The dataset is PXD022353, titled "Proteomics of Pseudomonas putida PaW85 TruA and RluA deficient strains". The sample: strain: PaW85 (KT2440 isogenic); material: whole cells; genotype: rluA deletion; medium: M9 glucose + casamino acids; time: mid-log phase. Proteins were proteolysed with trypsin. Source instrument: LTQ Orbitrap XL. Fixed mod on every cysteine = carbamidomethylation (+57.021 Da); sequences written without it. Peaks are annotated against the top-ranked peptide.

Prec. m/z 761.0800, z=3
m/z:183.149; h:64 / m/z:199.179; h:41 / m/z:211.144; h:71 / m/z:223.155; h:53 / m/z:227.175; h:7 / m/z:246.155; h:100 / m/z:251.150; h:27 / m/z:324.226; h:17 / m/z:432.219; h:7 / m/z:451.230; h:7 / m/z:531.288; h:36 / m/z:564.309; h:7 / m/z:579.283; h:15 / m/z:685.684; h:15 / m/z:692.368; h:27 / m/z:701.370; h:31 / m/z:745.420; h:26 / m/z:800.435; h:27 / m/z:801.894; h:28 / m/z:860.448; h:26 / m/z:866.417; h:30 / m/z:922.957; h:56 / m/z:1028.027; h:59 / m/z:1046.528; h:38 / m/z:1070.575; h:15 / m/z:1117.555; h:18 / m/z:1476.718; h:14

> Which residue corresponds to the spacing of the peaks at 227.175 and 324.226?
A difference of 97.051 is observed; it matches proline (P), residue mass 97.053.

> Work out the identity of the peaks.
183.149 [int LP-CO] | 199.179 [a2] | 211.144 [int LP] | 227.175 [b2] | 246.155 [y2] | 324.226 [b3] | 432.219 [y4] | 531.288 [y5] | 685.684 [y19³⁺] | 745.420 [y7] | 801.894 [y15²⁺] | 860.448 [y8] | 866.417 [y16²⁺] | 922.957 [y17²⁺] | 1028.027 [y19²⁺] | 1046.528 [y9] | 1117.555 [y10]

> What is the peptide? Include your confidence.
* LLPLLEGGENKAWDTLVADAR	0.99
Likely interfering peptide: HIEAQILGDSFGNVVHLFER/3 at m/z 761.06, with 251.150 [b2] | 451.230 [b4] | 564.309 [y4] | 692.368 [b6] | 701.370 [y5] | 800.435 [y6] | 1070.575 [y9] | 1476.718 [y13]